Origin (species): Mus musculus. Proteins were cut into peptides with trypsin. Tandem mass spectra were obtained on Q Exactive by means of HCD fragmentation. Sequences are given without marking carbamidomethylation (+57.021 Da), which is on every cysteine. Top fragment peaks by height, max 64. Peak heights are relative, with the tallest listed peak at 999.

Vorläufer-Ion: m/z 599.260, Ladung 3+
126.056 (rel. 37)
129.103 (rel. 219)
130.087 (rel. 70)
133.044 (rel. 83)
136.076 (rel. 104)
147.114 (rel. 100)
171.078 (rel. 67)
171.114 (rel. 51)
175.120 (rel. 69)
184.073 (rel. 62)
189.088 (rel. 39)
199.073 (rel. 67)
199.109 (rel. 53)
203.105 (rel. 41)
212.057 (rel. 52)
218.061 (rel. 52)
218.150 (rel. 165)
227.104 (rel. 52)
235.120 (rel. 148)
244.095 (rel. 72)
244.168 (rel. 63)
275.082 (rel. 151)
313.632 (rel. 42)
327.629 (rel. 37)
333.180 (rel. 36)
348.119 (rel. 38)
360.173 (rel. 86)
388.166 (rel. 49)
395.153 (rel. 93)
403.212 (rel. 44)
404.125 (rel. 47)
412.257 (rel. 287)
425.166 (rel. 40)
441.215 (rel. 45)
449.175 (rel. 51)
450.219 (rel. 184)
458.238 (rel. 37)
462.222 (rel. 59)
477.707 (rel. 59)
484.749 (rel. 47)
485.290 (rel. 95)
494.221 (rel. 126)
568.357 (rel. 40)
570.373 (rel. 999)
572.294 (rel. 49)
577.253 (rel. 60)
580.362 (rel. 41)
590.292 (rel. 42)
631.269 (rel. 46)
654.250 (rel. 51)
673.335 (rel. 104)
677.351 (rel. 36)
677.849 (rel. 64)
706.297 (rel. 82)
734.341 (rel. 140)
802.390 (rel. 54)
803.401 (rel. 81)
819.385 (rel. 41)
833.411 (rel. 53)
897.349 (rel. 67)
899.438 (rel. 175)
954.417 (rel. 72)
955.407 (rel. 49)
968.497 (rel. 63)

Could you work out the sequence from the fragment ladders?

The precursor at m/z 599.260, charge 3+, has a neutral mass of 1794.758 Da.

Start at 19.018 (water plus a proton) and follow the y series from the C-terminus:
y1 147.114: +128.096 = K
y2 218.150: +71.036 = A
y4 412.257: +194.107 = a mass that would fit P + P
y5 572.294: +160.037 = C(+57.02)
y6 673.335: +101.041 = T
y7 802.390: +129.055 = E
y8 899.438: +97.048 = P
Step from the final y ion to the whole peptide (MH+): 896.33 = a gap of unknown composition

b series, N-terminal residue first, counted from a proton (1.007):
b2 235.120: +234.113 = tentatively A + Y, or F + S, or H + P, order unknown
b3 395.153: +160.033 = C(+57.02)
b4 494.221: +99.068 = V
b5 654.250: +160.029 = C(+57.02)
b7 897.349: +243.099 = tentatively D + Q, or E + N, or G + W, order unknown

So far the sequence reads [234.113 Da]CVC[243.099 Da]PETC[194.107 Da]AK, with masses in place of the unread parts.

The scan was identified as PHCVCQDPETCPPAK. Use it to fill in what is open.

234.113 Da is PH, whose residues add up to 234.112.
243.099 Da is QD, whose residues add up to 243.086.
194.107 Da is PP, whose residues add up to 194.106.
Peptide mass: 1794.749 Da (calculated).

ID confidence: confident
Identified fragments: y1-H2O (129.10); y1-NH3 (130.09); imm C(cam) (133.04); y1 (147.11); y2 (218.15); b2 (235.12); b5^2+ (327.63); int(VCQ) (388.17); b3 (395.15); int(CQD) (404.13); y4 (412.26); y8-H2O^2+ (441.22); b7^2+ (449.18); y8^2+ (450.22); b4 (494.22); y5 (572.29); b5 (654.25); y6 (673.34); y7 (802.39); b7 (897.35); y8 (899.44)